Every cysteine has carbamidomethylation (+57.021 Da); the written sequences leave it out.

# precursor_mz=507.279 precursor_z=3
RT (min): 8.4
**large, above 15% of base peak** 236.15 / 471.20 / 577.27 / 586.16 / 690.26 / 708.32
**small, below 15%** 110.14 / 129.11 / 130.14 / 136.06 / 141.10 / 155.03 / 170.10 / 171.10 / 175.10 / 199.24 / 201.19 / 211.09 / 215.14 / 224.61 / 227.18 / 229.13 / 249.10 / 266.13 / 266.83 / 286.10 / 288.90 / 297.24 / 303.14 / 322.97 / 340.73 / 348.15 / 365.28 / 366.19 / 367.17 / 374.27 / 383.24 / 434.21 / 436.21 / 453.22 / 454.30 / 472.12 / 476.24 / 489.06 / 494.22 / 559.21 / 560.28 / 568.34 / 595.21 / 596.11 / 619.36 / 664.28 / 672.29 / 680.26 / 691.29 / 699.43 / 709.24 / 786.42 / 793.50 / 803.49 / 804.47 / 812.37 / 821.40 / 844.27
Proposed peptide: EVHQTLILDPAQR
Estimated confidence: near certain, 99%
Alternative assignments: none in contention
Modified residues: none
Formula: C66H110N20O21
Monoisotopic mass: 1518.8154 Da
Share of listed intensity explained: 75%
Cleavages seen: 11 of 12
Observed mass: 1518.815 Da
Order not fixed by the main ion series: E1-V2
Assignments: imm H (110.14), y1 (175.10), a2 (201.19), b2 (229.13), y4++ (236.15), y2-NH3 (286.10), y2 (303.14), b3-H2O (348.15), b3 (366.19), y3 (374.27), y4-H2O (453.22), y4 (471.20), y4 isotope (472.12), b4-H2O (476.24), b4 (494.22), b5-H2O (577.27), y5 (586.16), b5 (595.21), b5 isotope (596.11), b6-H2O (690.26), y6 (699.43), b6 (708.32), b6 isotope (709.24), y7 (812.37), b7 (821.40)

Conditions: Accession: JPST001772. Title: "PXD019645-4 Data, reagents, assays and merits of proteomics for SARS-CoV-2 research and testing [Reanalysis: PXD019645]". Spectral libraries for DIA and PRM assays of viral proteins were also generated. Enzymatic digestion was performed using trypsin. The mass spectrometer used for acquisition was Orbitrap Fusion Lumos. Fragments were measured at unit resolution, so match them within 0.5 m/z.